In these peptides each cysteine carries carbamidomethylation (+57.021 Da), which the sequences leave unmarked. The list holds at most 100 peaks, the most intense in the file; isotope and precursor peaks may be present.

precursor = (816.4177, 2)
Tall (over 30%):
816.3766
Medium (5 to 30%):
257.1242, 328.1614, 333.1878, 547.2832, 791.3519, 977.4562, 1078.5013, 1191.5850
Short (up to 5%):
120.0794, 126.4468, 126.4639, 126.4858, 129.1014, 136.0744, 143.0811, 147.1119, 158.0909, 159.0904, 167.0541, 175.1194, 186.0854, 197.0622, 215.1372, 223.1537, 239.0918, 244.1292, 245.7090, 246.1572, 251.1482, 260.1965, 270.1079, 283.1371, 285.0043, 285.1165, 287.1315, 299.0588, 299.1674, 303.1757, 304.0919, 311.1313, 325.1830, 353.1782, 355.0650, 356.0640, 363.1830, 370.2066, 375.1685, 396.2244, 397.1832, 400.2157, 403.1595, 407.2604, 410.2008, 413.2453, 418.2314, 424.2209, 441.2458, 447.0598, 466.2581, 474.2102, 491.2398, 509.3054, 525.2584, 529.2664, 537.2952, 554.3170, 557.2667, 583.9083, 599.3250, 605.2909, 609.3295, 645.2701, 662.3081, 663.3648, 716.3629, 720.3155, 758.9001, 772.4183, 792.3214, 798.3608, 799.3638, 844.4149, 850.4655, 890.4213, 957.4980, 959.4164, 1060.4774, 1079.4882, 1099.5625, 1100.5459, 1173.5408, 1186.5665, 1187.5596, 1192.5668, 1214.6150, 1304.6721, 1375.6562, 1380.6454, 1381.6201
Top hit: AANAILTSVADNQSEK (confidence 99%)
Mods: none
Formula: C67H114N20O27
Monoisotopic mass: 1630.8162 Da
Precursor error: +2.8 ppm
Source protein: Uncharacterized protein (SMACR_00645, A0A8S8ZV13)
Species: Sordaria macrospora
Neutral mass: 1630.821 Da
Order not fixed by the main ion series: N12-Q13, S14-E15
Peak assignments: 129.1014 -> y_1-H2O; 143.0811 -> b_2; 147.1119 -> y_1; 158.0909 -> internal AN-CO; 186.0854 -> internal AN; 215.1372 -> internal LT; 257.1242 -> b_3; 311.1313 -> b_4-NH3; 328.1614 -> b_4; 363.1830 -> y_3; 370.2066 -> internal ANAI; 424.2209 -> b_5-NH3; 441.2458 -> b_5; 605.2909 -> y_5; 720.3155 -> y_6; 791.3519 -> y_7; 890.4213 -> y_8; 977.4562 -> y_9; 1078.5013 -> y_10; 1191.5850 -> y_11; 1304.6721 -> y_12

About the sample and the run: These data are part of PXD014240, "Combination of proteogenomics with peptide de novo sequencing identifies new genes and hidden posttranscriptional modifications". Derived from Sordaria macrospora. Recorded for this sample: strain: R19027 (wild type); genotype: wild type; genome: PRJNA391581; material: mycelium; time: 7 days; medium: BMM liquid medium; method: trypsin digestion, pH 8. Protease for the digest: trypsin.